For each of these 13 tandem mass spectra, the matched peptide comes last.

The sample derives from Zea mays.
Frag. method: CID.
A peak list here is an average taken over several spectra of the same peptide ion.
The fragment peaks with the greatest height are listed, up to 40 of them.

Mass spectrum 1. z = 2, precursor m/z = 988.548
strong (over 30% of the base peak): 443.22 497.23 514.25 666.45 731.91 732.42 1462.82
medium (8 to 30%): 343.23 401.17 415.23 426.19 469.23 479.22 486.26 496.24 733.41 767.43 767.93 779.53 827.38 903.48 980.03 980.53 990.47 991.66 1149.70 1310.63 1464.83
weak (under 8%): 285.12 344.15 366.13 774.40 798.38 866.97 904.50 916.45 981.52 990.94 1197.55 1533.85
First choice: GISNAAPTDC(+57.02)PLIPLLVPK
Certainty: probable, 90%
Calculated monoisotopic mass: 1975.0812 Da | Order not shown by the fragments: G1-I2, S3-A5, P7-D9, C10-L12, P14-L16, V17-K19
What each peak is: 343.23 [y3], 344.15 [int(SNAA)], 415.23 [a5], 426.19 [b5-17], 443.22 [b5], 486.26 [a6], 496.24 [b6-18], 497.23 [b6-17], 514.25 [b6], 666.45 [y6], 731.91 [y13^2], 732.42 [y13^2 13C], 767.43 [y14^2], 767.93 [y14^2 13C], 779.53 [y7], 827.38 [b9], 903.48 [y17^2], 980.03 [parent-17^2], 980.53 [parent-17^2 13C], 1149.70 [y10], 1197.55 [b12], 1310.63 [b13], 1462.82 [y13], 1533.85 [y14]

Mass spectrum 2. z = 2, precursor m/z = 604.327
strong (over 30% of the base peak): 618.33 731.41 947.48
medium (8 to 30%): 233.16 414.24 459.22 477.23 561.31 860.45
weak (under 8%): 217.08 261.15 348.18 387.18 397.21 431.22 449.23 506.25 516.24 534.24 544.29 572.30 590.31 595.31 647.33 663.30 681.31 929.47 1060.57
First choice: FISEIGFPAAR
Certainty: secure, 99%
Calculated monoisotopic mass: 1206.6397 Da | Order not shown by the fragments: P8-R11
What each peak is: 217.08 [int(SE)], 233.16 [a2], 261.15 [b2], 348.18 [b3], 387.18 [int(SEIG)], 397.21 [y4-17], 414.24 [y4], 449.23 [a4], 459.22 [b4-18], 477.23 [b4], 561.31 [y5], 572.30 [b5-18], 590.31 [b5], 595.31 [parent-18^2], 618.33 [y6], 647.33 [b6], 731.41 [y7], 860.45 [y8], 929.47 [y9-18], 947.48 [y9], 1060.57 [y10]

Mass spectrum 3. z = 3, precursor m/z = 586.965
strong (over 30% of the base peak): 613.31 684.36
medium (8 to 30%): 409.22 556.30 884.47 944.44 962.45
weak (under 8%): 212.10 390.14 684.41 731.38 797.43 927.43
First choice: FSITAPNGSSIAGFYAR
Certainty: probable, 90%
Calculated monoisotopic mass: 1757.8737 Da | Order not shown by the fragments: F1-N7, G8-S9, Y15-R17
What each peak is: 212.10 [int(PN)], 409.22 [y3], 556.30 [y4], 613.31 [y5], 684.36 [y6], 731.38 [b7], 797.43 [y7], 884.47 [y8], 944.44 [b10-18], 962.45 [b10]

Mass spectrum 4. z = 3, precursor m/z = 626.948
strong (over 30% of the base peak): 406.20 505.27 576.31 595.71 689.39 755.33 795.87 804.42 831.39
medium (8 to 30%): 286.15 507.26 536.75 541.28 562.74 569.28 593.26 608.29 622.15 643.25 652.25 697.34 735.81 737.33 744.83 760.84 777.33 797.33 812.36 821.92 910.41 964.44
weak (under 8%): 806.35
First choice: ERPWGEC(+57.02)C(+57.02)DLAVC(+57.02)VK
Certainty: secure, 99%
Calculated monoisotopic mass: 1877.8223 Da | Order not shown by the fragments: E1-R2, P3-W4, G5-E6, C13-K15
What each peak is: 286.15 [b2], 406.20 [y3], 505.27 [y4], 541.28 [a4], 562.74 [y9^2], 569.28 [b4], 576.31 [y5], 595.71 [b9^2], 608.29 [b5-18], 643.25 [b10-18^2], 652.25 [b10^2], 689.39 [y6], 755.33 [b6], 797.33 [y13^2], 804.42 [y7], 964.44 [y8]

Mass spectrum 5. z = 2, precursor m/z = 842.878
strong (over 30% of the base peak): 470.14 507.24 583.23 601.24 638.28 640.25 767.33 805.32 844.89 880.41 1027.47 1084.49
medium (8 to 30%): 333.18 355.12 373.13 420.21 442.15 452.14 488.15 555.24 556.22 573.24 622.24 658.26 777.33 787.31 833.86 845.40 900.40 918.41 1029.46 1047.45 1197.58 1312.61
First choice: EGADDLGFLEMSSGTR
Certainty: secure, 99%
Calculated monoisotopic mass: 1683.7410 Da | Order not shown by the fragments: E1-D4, G14-R16
What each peak is: 333.18 [y3], 355.12 [b4-18], 373.13 [b4], 420.21 [y4], 470.14 [b5-18], 488.15 [b5], 507.24 [y5], 573.24 [a6], 583.23 [b6-18], 601.24 [b6], 638.28 [y6], 640.25 [b7-18], 658.26 [b7], 767.33 [y7], 777.33 [a8], 787.31 [b8-18], 805.32 [b8], 833.86 [parent-18^2], 880.41 [y8], 900.40 [b9-18], 918.41 [b9], 1027.47 [y9], 1047.45 [b10], 1084.49 [y10], 1197.58 [y11], 1312.61 [y12]

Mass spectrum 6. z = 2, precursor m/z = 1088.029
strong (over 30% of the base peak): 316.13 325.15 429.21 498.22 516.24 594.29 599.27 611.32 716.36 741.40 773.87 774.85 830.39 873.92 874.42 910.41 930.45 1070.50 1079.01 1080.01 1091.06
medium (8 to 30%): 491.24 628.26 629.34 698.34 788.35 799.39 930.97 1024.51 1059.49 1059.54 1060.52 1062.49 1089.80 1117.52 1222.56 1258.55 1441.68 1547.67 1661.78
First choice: EWLSISTELC(+57.02)GGTHITNTR
Certainty: probable, 90%
Calculated monoisotopic mass: 2174.0426 Da | Order not shown by the fragments: E1-W2, T7-L9, C10-T13, H14-I15, T16-R19
What each peak is: 316.13 [b2], 429.21 [b3], 491.24 [y4], 498.22 [b4-18], 516.24 [b4], 611.32 [b5-18], 629.34 [b5], 698.34 [b6-18], 716.36 [b6], 741.40 [y6], 773.87 [y14^2], 799.39 [b7-18], 830.39 [y15^2], 873.92 [y16^2], 874.42 [y16^2 13C], 930.45 [y17^2], 1059.54 [b9], 1079.01 [parent-18^2], 1258.55 [b11-18], 1441.68 [y13-18]

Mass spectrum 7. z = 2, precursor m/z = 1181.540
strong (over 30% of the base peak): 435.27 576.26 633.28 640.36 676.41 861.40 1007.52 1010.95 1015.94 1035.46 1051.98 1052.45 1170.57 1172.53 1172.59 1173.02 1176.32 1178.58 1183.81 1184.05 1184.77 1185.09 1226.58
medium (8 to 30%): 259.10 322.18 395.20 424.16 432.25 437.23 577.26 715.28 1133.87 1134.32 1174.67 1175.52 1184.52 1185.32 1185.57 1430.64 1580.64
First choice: FIAEN(+0.98)GIDDESYSEDGLALFR
Certainty: probable, 90%
Calculated monoisotopic mass: 2361.0649 Da | Order not shown by the fragments: F1-A3, E4-N5, I7-D8, D9-S11, S13-D15, G16-A18, L19-R21
What each peak is: 435.27 [y3], 576.26 [b5], 633.28 [b6], 676.41 [y6], 861.40 [b8], 1007.52 [y9], 1015.94 [y18^2], 1170.57 [y10], 1172.53 [parent-18^2], 1173.02 [parent-17^2]

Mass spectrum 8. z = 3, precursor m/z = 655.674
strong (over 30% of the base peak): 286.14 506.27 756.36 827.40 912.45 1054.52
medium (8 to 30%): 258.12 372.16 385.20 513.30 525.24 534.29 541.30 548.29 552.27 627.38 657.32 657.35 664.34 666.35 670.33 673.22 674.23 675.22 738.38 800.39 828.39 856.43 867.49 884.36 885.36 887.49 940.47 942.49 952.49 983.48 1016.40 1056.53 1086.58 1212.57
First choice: GLDVGVLVNN(+0.98)AGVSYPYAR
Certainty: probable, 85%
Alternative assignments: GLDVGVLVN(+0.98)NAGVSYPYAR, outside chance, 10%
Same sequence; the site is what is uncertain.
Calculated monoisotopic mass: 1964.0003 Da | Order not shown by the fragments: G1-D3, G5-V6, L7-V8, G12-V13, S14-Y15, P16-R19
What each peak is, assuming the first: 286.14 [b3], 385.20 [b4], 506.27 [y4], 513.30 [a6], 541.30 [b6], 756.36 [y6], 867.49 [b9], 912.45 [y8], 983.48 [y9], 1212.57 [y11]

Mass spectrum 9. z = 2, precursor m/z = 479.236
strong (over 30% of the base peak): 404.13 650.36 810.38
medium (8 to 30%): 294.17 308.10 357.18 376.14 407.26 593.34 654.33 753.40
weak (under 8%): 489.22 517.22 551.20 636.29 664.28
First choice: FC(+57.02)GWLFK
Certainty: secure, 99%
Calculated monoisotopic mass: 956.4578 Da | Order not shown by the fragments: F6-K7
What each peak is: 294.17 [y2], 308.10 [b2], 357.18 [int(GWL)], 404.13 [int(C(+57.02)GW)], 407.26 [y3], 517.22 [int(C(+57.02)GWL)], 551.20 [b4], 593.34 [y4], 636.29 [a5], 650.36 [y5], 664.28 [b5], 810.38 [y6]

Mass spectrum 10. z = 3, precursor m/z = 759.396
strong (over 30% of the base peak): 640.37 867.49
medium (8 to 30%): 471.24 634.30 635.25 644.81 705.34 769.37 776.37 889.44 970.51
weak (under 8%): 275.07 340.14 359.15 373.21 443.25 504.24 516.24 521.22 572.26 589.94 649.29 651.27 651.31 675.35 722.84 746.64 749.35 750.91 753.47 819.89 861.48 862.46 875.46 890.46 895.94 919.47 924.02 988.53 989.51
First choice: ELDLYAALVNC(+57.02)FNLPGLPTR
Certainty: secure, 99%
Calculated monoisotopic mass: 2275.1671 Da | Order not shown by the fragments: E1-L4, N10-F12, P15-L17, P18-R20
What each peak is: 275.07 [int(NC(+57.02))], 340.14 [b3-18], 373.21 [y3], 471.24 [b4], 521.22 [int(VNC(+57.02)F)], 634.30 [b5], 640.37 [y6], 644.81 [y11^2], 705.34 [b6], 750.91 [y13^2], 753.47 [y7], 776.37 [b7], 867.49 [y8], 889.44 [b8], 890.46 [b8 13C], 970.51 [b9-18], 988.53 [b9], 989.51 [b9 13C]

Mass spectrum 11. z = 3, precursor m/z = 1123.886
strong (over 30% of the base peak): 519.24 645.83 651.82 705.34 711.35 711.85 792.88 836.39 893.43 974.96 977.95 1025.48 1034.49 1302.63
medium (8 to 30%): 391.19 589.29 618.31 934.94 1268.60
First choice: GLDHGAWVPLMLMYPDASIPVC(+57.02)QLSVQTDR
Certainty: probable, 90%
Calculated monoisotopic mass: 3368.6356 Da | Order not shown by the fragments: G1-V8, P9-M11, P15-S18, P20-L24, T28-R30
What each peak is: 391.19 [y3], 519.24 [y4], 589.29 [b11^2], 618.31 [y5], 645.83 [b12^2], 651.82 [y11^2], 705.34 [y6], 711.35 [b13^2], 711.85 [b13^2 13C], 792.88 [b14^2], 836.39 [b8], 893.43 [y16^2], 974.96 [y17^2], 977.95 [b18^2], 1025.48 [b19-18^2], 1034.49 [b19^2], 1302.63 [y11]

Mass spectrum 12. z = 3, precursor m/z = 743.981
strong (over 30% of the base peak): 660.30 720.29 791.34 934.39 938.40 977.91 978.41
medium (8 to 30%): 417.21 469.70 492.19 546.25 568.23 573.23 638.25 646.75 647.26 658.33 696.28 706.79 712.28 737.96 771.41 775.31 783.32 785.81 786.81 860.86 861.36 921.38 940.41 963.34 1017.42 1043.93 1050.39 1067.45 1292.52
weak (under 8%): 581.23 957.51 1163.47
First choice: GSMSFGSHN(+0.98)GSLEFMNEQNR
Certainty: secure, 99%
Calculated monoisotopic mass: 2228.9215 Da | Order not shown by the fragments: G1-M3, G6-G10, Q18-R20
What each peak is: 417.21 [y3], 469.70 [y7^2], 492.19 [b5-18], 546.25 [y4], 573.23 [b12-18^2], 638.25 [b13-17^2], 646.75 [b13^2], 647.26 [b13^2 13C], 660.30 [y5], 720.29 [b14^2], 737.96 [parent-18^3], 785.81 [b15^2], 860.86 [y15^2], 861.36 [y15^2 13C], 921.38 [y7-17], 934.39 [y16^2], 938.40 [y7], 963.34 [b10], 977.91 [y17^2], 978.41 [y17^2 13C], 1050.39 [b11], 1067.45 [y8], 1163.47 [b12], 1292.52 [b13]

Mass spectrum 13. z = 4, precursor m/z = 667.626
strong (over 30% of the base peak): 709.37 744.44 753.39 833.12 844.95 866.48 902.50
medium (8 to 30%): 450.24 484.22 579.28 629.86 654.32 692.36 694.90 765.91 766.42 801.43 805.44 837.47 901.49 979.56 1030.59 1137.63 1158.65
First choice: GLGAAHFVLLSAIC(+57.02)VQKPLLEFQR
Certainty: secure, 99%
Calculated monoisotopic mass: 2666.4730 Da | Order not shown by the fragments: G1-L2, G3-F7, C14-V15, F22-R24
What each peak is: 450.24 [y3], 579.28 [y4], 654.32 [b7], 692.36 [y5], 709.37 [y11^2], 753.39 [b8], 765.91 [y12^2], 766.42 [y12^2 13C], 801.43 [y13^2], 805.44 [y6], 833.12 [y22^3], 844.95 [y14^2], 866.48 [b9], 901.49 [y15^2], 902.50 [y7], 979.56 [b10], 1030.59 [y8], 1137.63 [b12], 1158.65 [y9]